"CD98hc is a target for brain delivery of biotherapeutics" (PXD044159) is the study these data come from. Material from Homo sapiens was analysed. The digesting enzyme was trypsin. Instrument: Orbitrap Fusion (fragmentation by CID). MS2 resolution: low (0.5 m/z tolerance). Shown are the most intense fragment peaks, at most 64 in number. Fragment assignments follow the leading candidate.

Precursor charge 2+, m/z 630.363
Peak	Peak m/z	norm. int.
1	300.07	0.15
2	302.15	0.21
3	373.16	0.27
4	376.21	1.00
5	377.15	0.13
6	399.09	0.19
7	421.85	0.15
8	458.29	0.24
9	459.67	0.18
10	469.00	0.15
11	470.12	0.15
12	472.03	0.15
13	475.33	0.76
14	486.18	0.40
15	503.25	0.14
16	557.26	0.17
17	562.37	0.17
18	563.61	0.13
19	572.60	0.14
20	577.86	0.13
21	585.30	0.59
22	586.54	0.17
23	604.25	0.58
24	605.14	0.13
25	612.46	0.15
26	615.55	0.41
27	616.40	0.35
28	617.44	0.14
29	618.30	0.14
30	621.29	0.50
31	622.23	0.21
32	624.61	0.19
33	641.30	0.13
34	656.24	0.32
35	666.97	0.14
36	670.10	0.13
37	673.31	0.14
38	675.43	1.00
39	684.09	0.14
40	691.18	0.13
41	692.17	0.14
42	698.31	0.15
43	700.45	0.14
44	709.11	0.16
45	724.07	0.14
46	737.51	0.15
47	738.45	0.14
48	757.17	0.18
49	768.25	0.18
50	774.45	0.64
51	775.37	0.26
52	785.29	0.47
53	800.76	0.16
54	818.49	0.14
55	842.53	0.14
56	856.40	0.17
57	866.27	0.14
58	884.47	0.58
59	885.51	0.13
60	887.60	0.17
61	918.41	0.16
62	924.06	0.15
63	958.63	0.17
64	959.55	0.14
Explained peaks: y1 at 376.21; y2 at 475.33; y3 at 604.25; y4 at 675.43; y5 at 774.45; y6 at 887.60; y7 at 958.63; b2 at 302.15; b3 at 373.16; b4 at 486.18; b5 at 585.30; b6 at 656.24; b7 at 785.29; b8 at 884.47; y2-NH3 at 458.29; prec-H2O^2 at 621.29; y1 isotope at 377.15; y3 isotope at 605.14; y5 isotope at 775.37; b8 isotope at 885.51
Peptide: WDAIVAEVK[TMT6plex]
ID confidence: 99%
Close rivals: none in contention
PTMs: a TMT 6/10/11-plex tag on K9
Molecular formula: C56[13C]4H95N12[15N]O16
Monoisotopic mass: 1258.7124 Da
Bonds covered: 7 of 8
Source protein: Utrophin (UTRN, P46939)
Location: 2065-2073
Taxon: Homo sapiens
Precursor neutral mass: 1258.711 Da
Order not shown by the fragments: W1-D2